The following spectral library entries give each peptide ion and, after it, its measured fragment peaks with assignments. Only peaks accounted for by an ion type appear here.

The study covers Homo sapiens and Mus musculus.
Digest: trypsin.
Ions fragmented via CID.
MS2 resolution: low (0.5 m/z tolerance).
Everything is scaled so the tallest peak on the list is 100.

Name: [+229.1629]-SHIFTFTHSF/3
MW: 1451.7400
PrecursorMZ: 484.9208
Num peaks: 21
227.6 4 b2^2+
253.0 17 y2
284.3 23 b3^2+
357.9 23 b4^2+
399.4 18 b5-H2O^2+
408.3 14 b5^2+
430.2 34 b9^3+
434.9 10 y7-H2O^2+
443.6 27 y7^2+
454.4 92 b2
455.2 15 b2 13C
473.0 32 b6-H2O^2+
478.9 100 prec-H2O^3+
491.4 14 y4 or y8-H2O^2+
523.4 16 b7-H2O^2+
567.3 32 b3
568.4 9 b3 13C
600.6 23 b8^2+
638.4 17 y5
739.3 39 y6
886.3 20 y7
How sure: almost certain

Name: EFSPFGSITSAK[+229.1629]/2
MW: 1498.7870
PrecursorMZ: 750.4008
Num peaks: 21
364.1 3 b3
376.3 15 y1
447.4 19 y2
534.3 28 y3
568.8 100 y9^2+
590.4 4 b5-H2O
603.4 9 y10-H2O^2+
608.2 2 b5
612.4 52 y10^2+
635.4 70 y4
647.4 8 b6-H2O
734.4 5 b7-H2O
741.4 11 prec-H2O^2+
835.5 14 y6
847.4 14 b8-H2O
865.4 16 b8
948.5 9 b9-H2O
1053.6 7 b10
1054.5 2 b10 13C
1106.5 5 b11-H2O
1136.6 7 y9
How sure: almost certain